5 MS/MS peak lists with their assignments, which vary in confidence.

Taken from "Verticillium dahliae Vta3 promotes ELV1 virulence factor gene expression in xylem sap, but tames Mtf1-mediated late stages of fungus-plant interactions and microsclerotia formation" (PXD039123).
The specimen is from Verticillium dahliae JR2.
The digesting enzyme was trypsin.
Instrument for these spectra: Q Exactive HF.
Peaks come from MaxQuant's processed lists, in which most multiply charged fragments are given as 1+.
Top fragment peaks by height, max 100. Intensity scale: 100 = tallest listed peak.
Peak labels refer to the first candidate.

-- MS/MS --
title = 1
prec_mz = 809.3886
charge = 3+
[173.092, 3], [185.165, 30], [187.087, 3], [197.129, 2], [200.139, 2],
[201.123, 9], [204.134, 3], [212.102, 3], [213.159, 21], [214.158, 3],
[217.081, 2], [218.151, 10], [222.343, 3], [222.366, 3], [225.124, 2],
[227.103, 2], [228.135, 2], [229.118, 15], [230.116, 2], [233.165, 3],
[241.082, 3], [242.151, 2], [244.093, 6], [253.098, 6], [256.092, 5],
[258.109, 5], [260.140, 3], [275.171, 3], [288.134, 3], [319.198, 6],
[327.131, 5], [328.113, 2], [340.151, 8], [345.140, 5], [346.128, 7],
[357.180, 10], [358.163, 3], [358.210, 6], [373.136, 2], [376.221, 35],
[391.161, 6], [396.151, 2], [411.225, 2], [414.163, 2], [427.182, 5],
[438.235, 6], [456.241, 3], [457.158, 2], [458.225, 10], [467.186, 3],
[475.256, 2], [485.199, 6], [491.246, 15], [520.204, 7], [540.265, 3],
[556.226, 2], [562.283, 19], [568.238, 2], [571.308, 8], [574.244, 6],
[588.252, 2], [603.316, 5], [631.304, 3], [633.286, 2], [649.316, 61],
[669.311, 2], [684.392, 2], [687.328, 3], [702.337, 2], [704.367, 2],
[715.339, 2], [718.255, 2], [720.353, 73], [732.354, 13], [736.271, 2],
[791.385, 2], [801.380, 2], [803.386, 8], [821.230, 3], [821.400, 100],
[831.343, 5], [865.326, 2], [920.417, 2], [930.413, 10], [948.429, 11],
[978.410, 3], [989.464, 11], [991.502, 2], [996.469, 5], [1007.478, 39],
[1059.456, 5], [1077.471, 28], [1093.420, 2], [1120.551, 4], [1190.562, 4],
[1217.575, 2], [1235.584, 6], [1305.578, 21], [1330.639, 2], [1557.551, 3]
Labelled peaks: 218.151: y2, 319.198: y3, 376.221: y4, 491.246: y5, 562.283: y6, 649.316: y7, 720.353: y8, 821.400: y9, 1007.478: y10, 1120.551: y11, 1235.584: y12, 213.159: b2, 475.256: b4, 603.316: b5, 732.354: b6, 948.429: b8, 1077.471: b9, 1190.562: b10, 1305.578: b11, 200.139: y2-H2O, 201.123: y2-NH3, 358.210: y4-H2O, 631.304: y7-H2O, 702.337: y8-H2O, 989.464: y10-H2O, 1217.575: y12-H2O, 715.339: b6-NH3, 801.380: b7-H2O, 930.413: b8-H2O, 1059.456: b9-H2O, 185.165: a2, 803.386: precursor-NH3(3+), 173.092: int. TA, 217.081: int. ES, 229.118: int. ID, 244.093: int. DQ, 258.109: int. QE, 260.140: int. WT-CO, 288.134: int. WT, 327.131: int. QES-H2O, 340.151: int. EID-H2O, 345.140: int. QES, 358.163: int. EID, 373.136: int. DQE, 391.161: int. FDQ, 520.204: int. FDQE
Match: VLFDQESEEIDLWTASADGTAK selected as M+1, probability 99%
Modifications: none
Chemical formula: C106H161N25O40
Monoisotopic mass: 2424.1333 Da
Matched intensity: 79%

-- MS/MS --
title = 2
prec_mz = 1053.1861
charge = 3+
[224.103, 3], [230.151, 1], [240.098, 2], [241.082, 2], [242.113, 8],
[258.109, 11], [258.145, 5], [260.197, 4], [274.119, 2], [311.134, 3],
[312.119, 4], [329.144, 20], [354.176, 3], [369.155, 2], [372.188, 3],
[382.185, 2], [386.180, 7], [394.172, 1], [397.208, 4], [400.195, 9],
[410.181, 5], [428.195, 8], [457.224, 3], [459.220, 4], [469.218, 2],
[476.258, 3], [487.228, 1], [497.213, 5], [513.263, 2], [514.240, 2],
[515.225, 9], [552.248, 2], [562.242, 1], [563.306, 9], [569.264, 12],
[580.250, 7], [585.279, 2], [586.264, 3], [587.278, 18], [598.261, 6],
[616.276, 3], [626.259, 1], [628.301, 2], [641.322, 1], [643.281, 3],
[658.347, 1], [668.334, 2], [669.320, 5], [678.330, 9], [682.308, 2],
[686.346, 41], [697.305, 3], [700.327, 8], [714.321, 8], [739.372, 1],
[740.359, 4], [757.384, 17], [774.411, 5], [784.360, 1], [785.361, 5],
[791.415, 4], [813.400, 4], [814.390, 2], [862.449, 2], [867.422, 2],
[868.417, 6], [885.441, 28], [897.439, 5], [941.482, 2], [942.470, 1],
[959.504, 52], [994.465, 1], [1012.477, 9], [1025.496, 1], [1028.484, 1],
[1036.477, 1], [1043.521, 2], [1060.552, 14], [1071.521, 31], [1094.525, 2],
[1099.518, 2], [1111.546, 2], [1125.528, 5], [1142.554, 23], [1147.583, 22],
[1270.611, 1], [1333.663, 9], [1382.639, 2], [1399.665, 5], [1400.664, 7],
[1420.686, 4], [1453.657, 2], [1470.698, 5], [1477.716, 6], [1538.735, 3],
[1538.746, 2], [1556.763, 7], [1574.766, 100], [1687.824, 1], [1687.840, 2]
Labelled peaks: 260.197: y2, 563.306: y5, 678.330: y6, 791.415: y7, 862.449: y8, 959.504: y9, 1060.552: y10, 1147.583: y11, 1333.663: y12, 1420.686: y13, 1477.716: y14, 1574.766: y15, 1687.840: y16, 258.145: b2, 372.188: b3, 459.220: b4, 587.278: b5, 686.346: b6, 757.384: b7, 885.441: b8, 1071.521: b9, 1142.554: b10, 1270.611: b11, 1399.665: b12, 1470.698: b13, 942.470: y9-NH3, 1043.521: y10-NH3, 1556.763: y15-H2O, 354.176: b3-H2O, 569.264: b5-H2O, 668.334: b6-H2O, 669.320: b6-NH3, 740.359: b7-NH3, 868.417: b8-NH3, 1125.528: b10-NH3, 1382.639: b12-NH3, 1453.657: b13-NH3, 230.151: a2, 658.347: a6, 224.103: int. PGS-H2O, 240.098: int. QE-H2O, 242.113: int. PGS, 258.109: int. QE, 274.119: int. SW, 311.134: int. AQE-H2O, 329.144: int. AQE, 386.180: int. AQW, 397.208: int. PAID, 428.195: int. PGSW, 514.240: int. QWAQ, 515.225: int. WAQE, 616.276: int. PGSWST, 1400.664: b12 M+1
Match: [Carbamidomethyl]-LSNSQVAQWAQEAIPGSWSTPAIDSSELK, probability 75%

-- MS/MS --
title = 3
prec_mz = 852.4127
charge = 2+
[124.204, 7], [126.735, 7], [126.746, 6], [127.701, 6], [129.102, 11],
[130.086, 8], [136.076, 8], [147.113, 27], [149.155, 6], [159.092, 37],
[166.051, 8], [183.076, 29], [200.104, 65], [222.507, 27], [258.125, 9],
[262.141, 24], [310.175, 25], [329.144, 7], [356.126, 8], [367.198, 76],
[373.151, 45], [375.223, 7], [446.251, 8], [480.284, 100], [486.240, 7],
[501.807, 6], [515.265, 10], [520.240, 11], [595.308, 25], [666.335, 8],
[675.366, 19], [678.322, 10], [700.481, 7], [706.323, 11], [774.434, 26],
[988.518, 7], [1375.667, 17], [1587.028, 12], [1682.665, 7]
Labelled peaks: 147.113: y1, 262.141: y2, 375.223: y3, 675.366: y7, 774.434: y8, 988.518: y10, 1375.667: y15, 200.104: b2, 329.144: b3, 129.102: y1-H2O, 130.086: y1-NH3, 183.076: b2-NH3
Match: AQEGGN[Deamidated]GTDVVTGAAIDK, probability 90%
Modifications: deamidation on N6
Chemical formula: C69H114N20O30
Monoisotopic mass: 1702.8010 Da
Mass error: +5.8 ppm
Matched intensity: 33%

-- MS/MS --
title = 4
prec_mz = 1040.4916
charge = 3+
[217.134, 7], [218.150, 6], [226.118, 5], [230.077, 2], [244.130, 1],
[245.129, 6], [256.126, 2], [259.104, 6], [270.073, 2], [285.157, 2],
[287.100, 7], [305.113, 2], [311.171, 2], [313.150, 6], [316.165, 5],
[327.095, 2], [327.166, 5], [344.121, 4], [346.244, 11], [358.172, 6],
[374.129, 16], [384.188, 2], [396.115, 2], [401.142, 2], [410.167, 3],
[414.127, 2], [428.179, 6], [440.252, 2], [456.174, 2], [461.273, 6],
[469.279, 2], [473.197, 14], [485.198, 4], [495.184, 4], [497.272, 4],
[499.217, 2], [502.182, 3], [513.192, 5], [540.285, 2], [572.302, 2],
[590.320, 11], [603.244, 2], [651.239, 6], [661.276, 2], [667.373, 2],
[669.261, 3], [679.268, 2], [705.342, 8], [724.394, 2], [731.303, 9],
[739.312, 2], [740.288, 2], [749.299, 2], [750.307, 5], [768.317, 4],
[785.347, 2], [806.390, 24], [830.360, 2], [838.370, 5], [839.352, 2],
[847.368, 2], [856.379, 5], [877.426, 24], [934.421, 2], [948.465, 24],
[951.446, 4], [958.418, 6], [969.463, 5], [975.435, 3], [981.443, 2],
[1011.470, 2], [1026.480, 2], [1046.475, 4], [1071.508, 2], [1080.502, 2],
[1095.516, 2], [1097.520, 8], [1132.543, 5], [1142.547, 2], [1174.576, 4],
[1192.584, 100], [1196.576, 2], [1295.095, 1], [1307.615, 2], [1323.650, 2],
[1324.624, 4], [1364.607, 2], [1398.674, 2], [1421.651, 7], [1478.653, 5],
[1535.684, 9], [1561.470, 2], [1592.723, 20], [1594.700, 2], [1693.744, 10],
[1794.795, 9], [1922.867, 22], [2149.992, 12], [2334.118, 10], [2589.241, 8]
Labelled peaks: 218.150: y2, 346.244: y3, 461.273: y4, 590.320: y5, 705.342: y6, 806.390: y7, 877.426: y8, 948.465: y9, 1095.516: y10, 1192.584: y11, 1307.615: y12, 1364.607: y13, 1421.651: y14, 1478.653: y15, 1535.684: y16, 1592.723: y17, 1693.744: y18, 1794.795: y19, 1922.867: y21, 1011.470: y22(2+), 2149.992: y24, 2334.118: y26, 2589.241: y29, 1323.650: y30(2+), 244.130: b3, 358.172: b4, 473.197: b5, 785.347: b9, 856.379: b10, 969.463: b11, 1026.480: b12, 1097.520: b13, 1196.576: b14, 1324.624: b16, 572.302: y5-H2O, 1174.576: y11-H2O, 226.118: b3-H2O, 456.174: b5-NH3, 513.192: b6-NH3, 768.317: b9-NH3, 838.370: b10-H2O, 839.352: b10-NH3, 951.446: b11-H2O, 1080.502: b13-NH3, 217.134: int. PF-CO, 230.077: int. ND, 245.129: int. PF, 259.104: int. SGN, 285.157: int. GAVG, 287.100: int. GND, 313.150: int. GPSA, 316.165: int. PFA, 327.166: int. PSAA, 344.121: int. GNDG, 374.129: int. SGND, 440.252: int. PSAAI, 497.272: int. PSAAIG
Match: VSGNDGPSAAIGAVGATTGGGGGDPFAATDEDKAK selected as M+1, probability 99%
Modifications: none
Chemical formula: C129H204N38O52
Monoisotopic mass: 3117.4487 Da
Matched intensity: 81%
Taxon: Verticillium dahliae

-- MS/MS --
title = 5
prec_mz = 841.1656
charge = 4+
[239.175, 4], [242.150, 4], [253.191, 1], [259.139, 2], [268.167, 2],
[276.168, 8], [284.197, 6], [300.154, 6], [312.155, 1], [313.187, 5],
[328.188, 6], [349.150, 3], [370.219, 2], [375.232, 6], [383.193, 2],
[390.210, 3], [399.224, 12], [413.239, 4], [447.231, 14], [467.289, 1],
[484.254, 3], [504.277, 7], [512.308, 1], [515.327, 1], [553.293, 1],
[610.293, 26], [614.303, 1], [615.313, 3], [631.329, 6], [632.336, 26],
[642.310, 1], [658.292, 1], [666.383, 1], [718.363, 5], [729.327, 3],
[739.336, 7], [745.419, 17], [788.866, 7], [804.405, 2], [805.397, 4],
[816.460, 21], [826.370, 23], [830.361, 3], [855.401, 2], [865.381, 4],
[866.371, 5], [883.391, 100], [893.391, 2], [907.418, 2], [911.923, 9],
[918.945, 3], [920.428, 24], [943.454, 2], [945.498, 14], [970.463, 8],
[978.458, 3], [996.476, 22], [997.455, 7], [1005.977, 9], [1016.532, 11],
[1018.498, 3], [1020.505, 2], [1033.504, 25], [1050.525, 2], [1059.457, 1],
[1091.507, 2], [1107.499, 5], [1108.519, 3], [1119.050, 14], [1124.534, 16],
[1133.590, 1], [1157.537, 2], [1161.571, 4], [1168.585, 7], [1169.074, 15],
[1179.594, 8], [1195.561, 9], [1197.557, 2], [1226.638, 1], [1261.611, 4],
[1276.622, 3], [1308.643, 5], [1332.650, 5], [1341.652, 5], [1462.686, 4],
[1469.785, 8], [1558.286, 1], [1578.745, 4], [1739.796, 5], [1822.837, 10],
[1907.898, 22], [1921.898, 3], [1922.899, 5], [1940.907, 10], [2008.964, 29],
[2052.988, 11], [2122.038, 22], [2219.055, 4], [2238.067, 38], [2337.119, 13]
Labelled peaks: 276.168: y2, 390.210: y3, 447.231: y4, 610.293: y5, 739.336: y6, 826.370: y7, 883.391: y8, 996.476: y9, 1124.534: y10, 1195.561: y11, 1308.643: y12, 370.219: b3, 484.254: b4, 631.329: b5, 718.363: b6, 805.397: b7, 920.428: b8, 1033.504: b9, 1276.622: b11, 1462.686: b13, 788.866: b14(2+), 1739.796: b15, 970.463: b17(2+), 2052.988: b18, 1119.050: b20(2+), 259.139: y2-NH3, 865.381: y8-H2O, 866.371: y8-NH3, 978.458: y9-H2O, 1107.499: y10-NH3, 1005.977: y18-NH3(2+), 1091.507: y20-H2O(2+), 614.303: b5-NH3, 1822.837: b16-H2O, 911.923: b16-H2O(2+), 1921.898: b17-H2O, 1922.899: b17-NH3, 1018.498: b18-NH3(2+), 242.150: int. QI, 313.187: int. LAQ, 349.150: int. NFS, 632.336: b5 M+1
Match: RVNNFSSDIKDGENYTVLLAQIGSEYGNTR selected as M+1, probability 99%
Modifications: none
Chemical formula: C144H226N42O51
Monoisotopic mass: 3359.6382 Da
Matched intensity: 55%
Taxon: Verticillium dahliae